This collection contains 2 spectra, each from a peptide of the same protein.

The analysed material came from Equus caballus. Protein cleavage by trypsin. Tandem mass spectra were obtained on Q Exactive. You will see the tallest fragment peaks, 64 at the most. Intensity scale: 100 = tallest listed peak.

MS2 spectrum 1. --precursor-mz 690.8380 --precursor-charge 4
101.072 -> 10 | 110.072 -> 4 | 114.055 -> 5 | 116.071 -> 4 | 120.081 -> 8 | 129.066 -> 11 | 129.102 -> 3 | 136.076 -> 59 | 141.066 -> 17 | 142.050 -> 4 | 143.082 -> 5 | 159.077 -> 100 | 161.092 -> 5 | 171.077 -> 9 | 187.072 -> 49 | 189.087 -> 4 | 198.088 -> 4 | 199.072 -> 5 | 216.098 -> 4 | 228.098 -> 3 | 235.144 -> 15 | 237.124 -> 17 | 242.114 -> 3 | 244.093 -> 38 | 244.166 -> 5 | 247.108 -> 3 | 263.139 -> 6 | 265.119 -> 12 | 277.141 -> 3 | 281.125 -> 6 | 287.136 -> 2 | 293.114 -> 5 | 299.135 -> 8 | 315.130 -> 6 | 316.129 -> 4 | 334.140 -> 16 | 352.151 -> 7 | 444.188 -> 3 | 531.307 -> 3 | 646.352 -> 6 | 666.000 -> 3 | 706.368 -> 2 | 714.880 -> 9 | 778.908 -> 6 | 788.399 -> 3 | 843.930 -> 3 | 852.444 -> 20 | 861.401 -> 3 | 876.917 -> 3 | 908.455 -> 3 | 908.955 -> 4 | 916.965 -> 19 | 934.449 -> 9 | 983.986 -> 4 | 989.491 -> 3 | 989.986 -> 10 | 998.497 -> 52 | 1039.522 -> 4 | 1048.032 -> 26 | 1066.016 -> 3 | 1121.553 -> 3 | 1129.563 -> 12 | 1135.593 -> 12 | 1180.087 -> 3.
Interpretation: DAGASTYVYEFQHRPSFSSVMRPK
Confidence: 99%
Runners-up: none close
Identified fragments: 159.077 is a2+, 136.076 is imm(Y), 998.497 is y16++, 187.072 is b2+, 244.093 is b3+, 1048.032 is y17++, 852.444 is y14++, 916.965 is y15++, 237.124 is int(TY-CO), 334.140 is int(STY-H2O), 235.144 is int(YV-CO), 265.119 is int(TY), 1129.563 is y18++, 1135.593 is y10+, 129.066 is int(AG), 101.072 is imm(Q), 989.986 is y16-NH3++, 714.880 is y12++, 171.077 is int(ST-H2O), 120.081 is imm(F), 352.151 is int(STY), 263.139 is int(YV), 778.908 is y13++, 646.352 is y11++, 315.130 is b4+, 293.114 is int(YE), 161.092 is int(ST-CO), 244.166 is y2+, 216.098 is a3+, 189.087 is int(ST), 110.072 is imm(H), 1039.522 is y17-NH3++, 908.955 is y15-NH3++ isotope, 666.000 is y16+++, 908.455 is y15-NH3++, 989.491 is y16-H2O++, 247.108 is int(TY-H2O), 531.307 is y4+, 843.930 is y14-NH3++, 1180.087 is y19++, 129.102 is y1-H2O+, 706.368 is y12-NH3++, 287.136 is a4+

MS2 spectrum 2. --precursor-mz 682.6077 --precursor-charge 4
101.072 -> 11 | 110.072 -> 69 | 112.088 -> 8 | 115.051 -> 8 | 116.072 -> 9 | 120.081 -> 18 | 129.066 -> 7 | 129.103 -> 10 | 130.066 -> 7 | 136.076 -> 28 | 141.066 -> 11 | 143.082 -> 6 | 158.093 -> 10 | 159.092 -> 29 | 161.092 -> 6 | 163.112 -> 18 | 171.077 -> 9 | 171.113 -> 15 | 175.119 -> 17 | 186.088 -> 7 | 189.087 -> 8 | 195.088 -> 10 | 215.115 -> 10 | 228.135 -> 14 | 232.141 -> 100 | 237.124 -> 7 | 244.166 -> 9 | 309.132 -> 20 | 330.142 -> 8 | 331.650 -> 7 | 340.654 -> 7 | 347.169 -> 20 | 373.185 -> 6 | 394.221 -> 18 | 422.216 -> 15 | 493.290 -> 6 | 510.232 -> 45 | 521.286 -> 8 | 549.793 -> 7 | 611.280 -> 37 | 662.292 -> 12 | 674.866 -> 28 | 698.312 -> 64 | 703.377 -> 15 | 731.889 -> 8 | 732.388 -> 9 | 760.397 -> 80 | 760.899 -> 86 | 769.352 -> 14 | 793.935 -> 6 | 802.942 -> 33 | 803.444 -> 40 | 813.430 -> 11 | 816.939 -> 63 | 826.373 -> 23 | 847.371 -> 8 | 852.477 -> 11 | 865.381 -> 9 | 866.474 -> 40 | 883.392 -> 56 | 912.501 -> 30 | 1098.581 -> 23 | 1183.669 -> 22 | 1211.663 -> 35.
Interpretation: ESRLPVMVWIHGGGLVLGGASTYDGR
Confidence: 99%
Runners-up: none close
Identified fragments: 232.141 is y2+, 760.899 is b14++ isotope, 760.397 is b14++, 110.072 is imm(H), 698.312 is y6+, 816.939 is b15++, 883.392 is y9+, 510.232 is y4+, 866.474 is b16++, 611.280 is y5+, 1211.663 is b10+, 912.501 is b8+, 159.092 is imm(W), 674.866 is b11++, 136.076 is imm(Y), 826.373 is y8+, 1098.581 is b9+, 1183.669 is a10+, 347.169 is y3+, 309.132 is int(HGGG), 175.119 is y1+, 703.377 is b12++, 171.113 is int(GL), 228.135 is int(GGL), 769.352 is y7+, 813.430 is b7+, 101.072 is int(GA-CO), 158.093 is y1-NH3+, 215.115 is y2-NH3+, 195.088 is int(HG), 732.388 is b13++ isotope, 865.381 is y9-H2O+, 330.142 is y3-NH3+, 731.889 is b13++, 112.088 is imm(R-NH3), 189.087 is a2+, 115.051 is int(GG), 186.088 is int(GGA), 340.654 is y6-H2O++, 549.793 is b9++, 129.066 is int(GA), 373.185 is b3+

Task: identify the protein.
Carboxylic ester hydrolase (LOC100050685, A0A9L0SFT5).

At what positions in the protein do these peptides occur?
ESRLPVMVWIHGGGLVLGGASTYDGR (131-156), DAGASTYVYEFQHRPSFSSVMRPK (425-448).

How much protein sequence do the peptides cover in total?
Covered residues: 50/550 (9%).